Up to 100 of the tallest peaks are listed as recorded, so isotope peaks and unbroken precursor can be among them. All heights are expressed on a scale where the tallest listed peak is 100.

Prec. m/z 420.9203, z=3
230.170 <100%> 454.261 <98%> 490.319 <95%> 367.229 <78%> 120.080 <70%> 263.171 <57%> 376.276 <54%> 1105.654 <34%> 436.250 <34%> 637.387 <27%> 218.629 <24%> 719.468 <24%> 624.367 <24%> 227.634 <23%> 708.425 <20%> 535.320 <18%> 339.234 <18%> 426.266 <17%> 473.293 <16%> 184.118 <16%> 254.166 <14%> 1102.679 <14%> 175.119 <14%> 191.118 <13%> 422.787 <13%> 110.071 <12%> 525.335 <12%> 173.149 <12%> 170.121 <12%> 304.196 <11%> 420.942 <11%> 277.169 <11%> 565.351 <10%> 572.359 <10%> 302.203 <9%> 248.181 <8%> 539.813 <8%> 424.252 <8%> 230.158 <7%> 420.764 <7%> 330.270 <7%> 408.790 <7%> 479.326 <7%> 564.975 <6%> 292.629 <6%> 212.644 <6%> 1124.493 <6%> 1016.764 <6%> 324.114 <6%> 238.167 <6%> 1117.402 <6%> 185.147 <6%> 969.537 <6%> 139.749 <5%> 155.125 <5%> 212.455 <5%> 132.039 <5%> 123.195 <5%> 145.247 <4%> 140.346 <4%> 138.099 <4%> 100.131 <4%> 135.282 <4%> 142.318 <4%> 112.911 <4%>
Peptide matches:
1. [+229.1629]-HSVAFNK[+229.1629]: 0.99
PTMs: a TMT 6/10/11-plex tag on the N-terminus and a TMT 6/10/11-plex tag on K7; Formula: C52[13C]8H95N13[15N]2O14; Calculated mass: 1259.7392 Da; Precursor mass error: -0.1 ppm; Share of listed intensity explained: 64%; Protein's organism: Canis lupus; Precursor neutral mass: 1259.739 Da
Peaks accounted for: immonium H (110.071); immonium F (120.080); b1++ (184.118); b2-H2O++ (218.629); b2++ (227.634); intact tag (230.170); b3++ (277.169); a1+ (339.234); b1+ (367.229); y1+ (376.276); a2+ (426.266); b2-H2O+ (436.250); b2+ (454.261); y2-NH3+ (473.293); y2+ (490.319); a3+ (525.335); b3-H2O+ (535.320); b4+ (624.367); y3+ (637.387); y4+ (708.425)

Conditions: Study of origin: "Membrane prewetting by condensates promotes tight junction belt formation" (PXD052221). Material from Canis lupus familiaris was analysed. Time-resolved APEX2 proximity proteomics of ZO-1 in MDCK-II cells after a calcium switch, to follow how tight junction composition changes during belt assembly. Samples are compared with the calcium-depleted state (time zero) using TMT10plex labelling. APEX2 biotin-phenol labelling, SP3 digestion with trypsin, TMT10plex labelling, high-pH fractionation into 6 fractions, nanoLC on Orbitrap Fusion Lumos, data-dependent acquisition. Sample conditions: strain: MDCK-II. The sample was digested using trypsin. Instrument for these spectra: Orbitrap Fusion Lumos.